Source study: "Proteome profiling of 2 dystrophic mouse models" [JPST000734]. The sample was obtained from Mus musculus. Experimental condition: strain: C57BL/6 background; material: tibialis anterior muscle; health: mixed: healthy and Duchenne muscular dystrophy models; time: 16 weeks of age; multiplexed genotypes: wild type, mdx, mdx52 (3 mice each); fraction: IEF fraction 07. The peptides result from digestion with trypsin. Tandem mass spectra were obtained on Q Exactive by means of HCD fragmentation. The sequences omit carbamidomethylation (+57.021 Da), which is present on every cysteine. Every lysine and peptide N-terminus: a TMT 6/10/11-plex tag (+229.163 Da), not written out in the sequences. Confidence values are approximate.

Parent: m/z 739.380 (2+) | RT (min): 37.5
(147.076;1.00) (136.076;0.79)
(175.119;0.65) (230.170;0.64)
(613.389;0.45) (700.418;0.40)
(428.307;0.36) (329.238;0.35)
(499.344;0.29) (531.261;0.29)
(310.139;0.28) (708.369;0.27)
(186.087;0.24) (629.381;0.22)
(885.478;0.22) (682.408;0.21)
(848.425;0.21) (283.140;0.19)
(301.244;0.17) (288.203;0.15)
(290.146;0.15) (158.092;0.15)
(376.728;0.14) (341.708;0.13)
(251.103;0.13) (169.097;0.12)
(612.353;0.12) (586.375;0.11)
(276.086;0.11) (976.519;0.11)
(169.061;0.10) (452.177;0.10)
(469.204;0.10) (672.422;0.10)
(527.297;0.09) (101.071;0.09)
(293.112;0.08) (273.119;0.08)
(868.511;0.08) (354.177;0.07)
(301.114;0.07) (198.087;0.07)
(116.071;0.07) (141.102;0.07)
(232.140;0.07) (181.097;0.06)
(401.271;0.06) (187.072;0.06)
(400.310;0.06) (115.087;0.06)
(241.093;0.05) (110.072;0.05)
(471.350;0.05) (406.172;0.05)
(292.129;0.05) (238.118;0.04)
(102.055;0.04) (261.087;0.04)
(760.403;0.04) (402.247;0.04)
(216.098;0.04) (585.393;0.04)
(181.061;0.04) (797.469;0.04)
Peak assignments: {"147.076": "y1 +Q", "310.139": "y2 +Y", "329.238": "b1 +V", "428.307": "b2 +V", "499.344": "b3 +A", "613.389": "b4 +N", "700.418": "b5 +S", "797.469": "b6 +P", "868.511": "b7 +A", "292.129": "y2-H2O", "293.112": "y2-NH3", "682.408": "b5-H2O", "301.244": "a1", "400.310": "a2", "471.350": "a3", "585.393": "a4", "672.422": "a5", "141.102": "int(PA-CO)", "158.092": "int(AN-CO)", "169.097": "int(PA)", "186.087": "int(AN)", "187.072": "int(AD)", "273.119": "int(ANS)", "283.140": "int(PAN)", "301.114": "int(NAD)", "354.177": "int(PANA)", "469.204": "int(PANAD)", "101.071": "Imm-Q", "136.076": "Imm-Y", "230.170": "cleaved tag"}
Ranked matches:
* VVANSPANADYQ (confidence 0.99)
Modified residues: only the fixed ones
Chemical formula: C61[13C]4H101N16[15N]O22
Theoretical neutral mass: 1476.7412 Da
Bond coverage: 9 of 11
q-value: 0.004
Residues whose order the peaks leave open: N8-D10